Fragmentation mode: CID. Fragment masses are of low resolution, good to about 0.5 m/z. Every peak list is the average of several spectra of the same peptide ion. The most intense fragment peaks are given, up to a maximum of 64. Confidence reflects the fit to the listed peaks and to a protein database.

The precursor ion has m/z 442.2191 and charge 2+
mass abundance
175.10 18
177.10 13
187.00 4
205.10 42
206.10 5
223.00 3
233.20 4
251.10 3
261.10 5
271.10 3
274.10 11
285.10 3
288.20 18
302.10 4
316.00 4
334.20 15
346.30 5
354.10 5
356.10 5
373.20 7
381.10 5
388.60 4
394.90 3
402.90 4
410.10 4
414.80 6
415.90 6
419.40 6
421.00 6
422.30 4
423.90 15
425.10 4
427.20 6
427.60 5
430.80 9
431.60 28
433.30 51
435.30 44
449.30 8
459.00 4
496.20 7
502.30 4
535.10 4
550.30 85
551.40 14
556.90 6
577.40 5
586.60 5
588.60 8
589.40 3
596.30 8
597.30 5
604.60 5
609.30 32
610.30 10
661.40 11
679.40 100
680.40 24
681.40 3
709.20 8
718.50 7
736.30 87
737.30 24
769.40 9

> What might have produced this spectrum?
- FGEDFIR [secure, 99%]

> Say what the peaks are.
y5 679.40
y6 736.30
y4 550.30
p-H2O²⁺ 433.30
y3 435.30
b2 205.10
y5 13C 680.40
y6 13C 737.30
y2 288.20
y1 175.10
b3 334.20
y4 13C 551.40
a2 177.10
y5-H2O 661.40
b5 596.30
b4 449.30
b6 709.20
b2-H2O 187.00

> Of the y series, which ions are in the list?
y1, y2, y3, y4, y5 and y6.

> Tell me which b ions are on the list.
b2, b3, b4, b5 and b6.